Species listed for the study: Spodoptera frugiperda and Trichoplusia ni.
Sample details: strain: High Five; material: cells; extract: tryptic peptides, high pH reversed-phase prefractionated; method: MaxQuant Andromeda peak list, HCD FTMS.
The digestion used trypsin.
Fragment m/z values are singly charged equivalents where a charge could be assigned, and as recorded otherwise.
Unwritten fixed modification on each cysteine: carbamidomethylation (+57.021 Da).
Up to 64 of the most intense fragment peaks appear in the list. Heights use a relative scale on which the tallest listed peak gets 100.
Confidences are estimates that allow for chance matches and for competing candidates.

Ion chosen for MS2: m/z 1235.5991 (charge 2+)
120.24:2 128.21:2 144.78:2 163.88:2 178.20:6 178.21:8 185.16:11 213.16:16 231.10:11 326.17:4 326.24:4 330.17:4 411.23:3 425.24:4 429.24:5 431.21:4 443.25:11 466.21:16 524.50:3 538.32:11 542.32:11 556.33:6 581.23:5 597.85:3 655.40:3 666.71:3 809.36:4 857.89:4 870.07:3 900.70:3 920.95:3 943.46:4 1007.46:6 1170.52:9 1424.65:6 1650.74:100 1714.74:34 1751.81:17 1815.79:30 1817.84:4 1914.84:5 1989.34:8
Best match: VIITEVTPEGNFYAQNIDM(ox)GSR
Est. probability: 0.90
Runners-up: n/a
Modifications: oxidation on M19
Share of listed intensity explained: 75%
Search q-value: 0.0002
Protein: Staphylococcal nuclease domain-containing protein 1 (LOC113498757, A0A7E5W287)
Species: Trichoplusia ni
Precursor neutral mass: 2469.184 Da
Residues whose order the peaks leave open: V1-I2, T4-E5, P8-F12, A14-I17, M19-R22
Peak assignments:
y4	466.21
y5	581.23
y9	1007.46
y10	1170.52
y15	1714.74
y15^2	857.89
y16	1815.79
y17	1914.84
b2	213.16
b3	326.24
b5	556.33
b6	655.40
y9-CH4SO	943.46
y13-CH4SO	1424.65
y15-CH4SO	1650.74
b5-H2O	538.32
a2	185.16
TE internal	231.10
TEV internal	330.17
TEVT internal	431.21
ITEV internal	443.25